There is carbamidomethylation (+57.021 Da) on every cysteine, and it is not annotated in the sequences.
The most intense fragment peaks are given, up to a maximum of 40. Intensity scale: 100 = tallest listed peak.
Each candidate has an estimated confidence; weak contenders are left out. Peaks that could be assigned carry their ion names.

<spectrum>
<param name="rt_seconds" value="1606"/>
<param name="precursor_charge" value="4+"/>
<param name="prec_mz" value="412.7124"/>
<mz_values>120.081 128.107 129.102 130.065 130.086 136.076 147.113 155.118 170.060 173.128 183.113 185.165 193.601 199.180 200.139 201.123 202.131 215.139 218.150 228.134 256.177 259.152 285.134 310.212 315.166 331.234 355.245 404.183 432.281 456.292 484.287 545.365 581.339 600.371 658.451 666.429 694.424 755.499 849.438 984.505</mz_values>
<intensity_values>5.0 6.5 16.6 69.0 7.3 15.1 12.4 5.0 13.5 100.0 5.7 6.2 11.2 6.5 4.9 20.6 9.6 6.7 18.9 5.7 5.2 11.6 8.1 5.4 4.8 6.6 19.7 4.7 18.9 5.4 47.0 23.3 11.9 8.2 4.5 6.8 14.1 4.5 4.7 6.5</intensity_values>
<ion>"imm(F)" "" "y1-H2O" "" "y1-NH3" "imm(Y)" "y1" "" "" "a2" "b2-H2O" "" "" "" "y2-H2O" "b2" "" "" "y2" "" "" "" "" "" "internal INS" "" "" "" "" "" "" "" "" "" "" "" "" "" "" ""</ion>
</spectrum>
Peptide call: TVINSIHFHYW(diox)AK (very low, 35%)
Precursor neutral mass: 1646.820 Da

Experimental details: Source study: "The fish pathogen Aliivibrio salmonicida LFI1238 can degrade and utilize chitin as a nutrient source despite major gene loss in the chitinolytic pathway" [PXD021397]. Sample source (organism): Aliivibrio salmonicida LFI1238. Sample conditions: strain: LFI1238; medium: minimal medium with 1% beta-chitin as sole carbon source; time: mid-exponential phase. The peptides come from proteins digested with trypsin. Data were collected with HCD fragmentation on Q Exactive.